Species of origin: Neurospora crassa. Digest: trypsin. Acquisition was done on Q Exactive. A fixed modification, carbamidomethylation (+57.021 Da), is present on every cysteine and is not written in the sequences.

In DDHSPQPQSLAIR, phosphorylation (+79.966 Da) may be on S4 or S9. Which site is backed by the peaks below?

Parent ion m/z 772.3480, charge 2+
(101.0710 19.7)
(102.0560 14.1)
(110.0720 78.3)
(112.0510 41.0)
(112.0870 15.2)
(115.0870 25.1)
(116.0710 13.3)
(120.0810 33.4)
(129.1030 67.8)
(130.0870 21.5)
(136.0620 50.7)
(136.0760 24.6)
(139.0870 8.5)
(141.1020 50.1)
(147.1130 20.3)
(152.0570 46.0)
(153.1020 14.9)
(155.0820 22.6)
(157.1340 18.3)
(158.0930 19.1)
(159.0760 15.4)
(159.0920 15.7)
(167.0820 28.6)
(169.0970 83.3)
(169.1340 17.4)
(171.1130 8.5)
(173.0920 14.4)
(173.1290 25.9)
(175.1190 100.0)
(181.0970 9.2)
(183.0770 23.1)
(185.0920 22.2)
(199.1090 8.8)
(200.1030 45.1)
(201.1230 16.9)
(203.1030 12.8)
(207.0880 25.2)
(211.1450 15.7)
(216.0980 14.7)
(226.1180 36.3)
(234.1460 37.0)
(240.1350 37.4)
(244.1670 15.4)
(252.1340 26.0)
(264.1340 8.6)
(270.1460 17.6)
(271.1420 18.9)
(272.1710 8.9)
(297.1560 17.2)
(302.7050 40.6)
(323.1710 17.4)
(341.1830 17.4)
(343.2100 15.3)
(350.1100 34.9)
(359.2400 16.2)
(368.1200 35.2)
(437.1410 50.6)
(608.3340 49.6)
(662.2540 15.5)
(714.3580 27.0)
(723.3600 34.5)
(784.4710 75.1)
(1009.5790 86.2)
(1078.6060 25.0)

The fragment evidence, y7 at 784.4710 and y9 at 1009.5790, agrees with S4 but not with S9. S4 is the modified position, so the peptide reads DDHS[Phospho]PQPQSLAIR.

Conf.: high
Fragment ions:
175.1190 → y1
359.2400 → y3
784.4710 → y7
1009.5790 → y9
368.1200 → b3
158.0930 → y1-NH3
1078.6060 → y10-H3PO4
608.3340 → y11-H3PO4 2+
350.1100 → b3-H2O
437.1410 → b4-H3PO4
662.2540 → b6-H3PO4
723.3600 → p-H3PO4 2+
323.1710 → int PQP
101.0710 → imm(Q)
110.0720 → imm(H)
112.0870 → imm(R-NH3)